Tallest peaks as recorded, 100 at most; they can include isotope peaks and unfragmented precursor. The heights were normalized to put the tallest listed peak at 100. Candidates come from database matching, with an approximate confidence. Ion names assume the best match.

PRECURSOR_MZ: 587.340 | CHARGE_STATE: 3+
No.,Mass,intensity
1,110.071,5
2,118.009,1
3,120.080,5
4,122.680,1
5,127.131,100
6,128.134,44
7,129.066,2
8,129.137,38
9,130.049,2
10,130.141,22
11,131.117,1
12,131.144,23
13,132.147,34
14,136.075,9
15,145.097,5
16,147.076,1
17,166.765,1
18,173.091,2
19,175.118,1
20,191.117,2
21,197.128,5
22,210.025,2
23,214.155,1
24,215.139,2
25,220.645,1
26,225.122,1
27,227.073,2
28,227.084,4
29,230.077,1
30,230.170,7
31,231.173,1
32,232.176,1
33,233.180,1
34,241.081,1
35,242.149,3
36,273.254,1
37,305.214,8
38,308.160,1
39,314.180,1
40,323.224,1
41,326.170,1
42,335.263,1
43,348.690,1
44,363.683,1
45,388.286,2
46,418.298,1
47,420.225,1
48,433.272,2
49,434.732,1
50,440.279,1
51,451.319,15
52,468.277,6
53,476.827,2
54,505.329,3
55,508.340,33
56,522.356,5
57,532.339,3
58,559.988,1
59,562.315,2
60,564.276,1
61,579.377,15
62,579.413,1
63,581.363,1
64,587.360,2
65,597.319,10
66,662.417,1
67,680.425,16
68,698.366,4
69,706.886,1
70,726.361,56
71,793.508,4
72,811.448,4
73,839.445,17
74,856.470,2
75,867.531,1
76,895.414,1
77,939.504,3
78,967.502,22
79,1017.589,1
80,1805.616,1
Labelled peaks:
y1 +K[+304.2071]: 451.319
y2 +G: 508.340
y3 +A: 579.377
y4 +T: 680.425
y5 +I: 793.508
b1 +[+304.2071]-Y: 468.277
b2 +E: 597.319
b3 +E: 726.361
b4 +L: 839.445
b5 +Q: 967.502
y4-H2O: 662.417
a1: 440.279
a3: 698.366
a4: 811.448
a5: 939.504
internal AG: 129.066
internal TA-CO: 145.097
internal TA: 173.091
internal IT-H2O: 197.128
internal LQ-CO: 214.155
internal IT: 215.139
internal LQ: 242.149
Y immonium: 136.075
whole tag: 305.214
reporter: 127.131
reporter: 128.134
reporter: 129.137
reporter: 130.141
reporter: 131.144
reporter: 132.147
Putative peptide: [+304.2071]-YEELQITAGK[+304.2071]
Chance of being right: 0.99
Modifications: a TMTpro tag on the N-terminus and a TMTpro tag on K10; Molecular formula: C67[13C]14H132N14[15N]4O24; Theoretical neutral mass: 1759.0013 Da; Explained intensity: 86%; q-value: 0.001; Measured neutral mass: 1758.998 Da

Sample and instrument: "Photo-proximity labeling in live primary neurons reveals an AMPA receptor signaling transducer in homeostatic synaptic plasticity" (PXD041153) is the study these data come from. The sample analysed here came from Rattus norvegicus. Photo-proximity labeling with antibody-conjugated flavin photocatalysts was used in live primary rat neurons to biotinylate and recover proteins near the GluA1 subunit of AMPA receptors. Enriched proteins were quantified by TMT multiplexed proteomics to find interactors, leading to a calcium sensor involved in homeostatic plasticity. Recorded for this sample: material: primary neurons. The digestion used trypsin. Spectra were acquired on Orbitrap Exploris 480. The software merged each recognised isotope cluster into one peak at charge 1.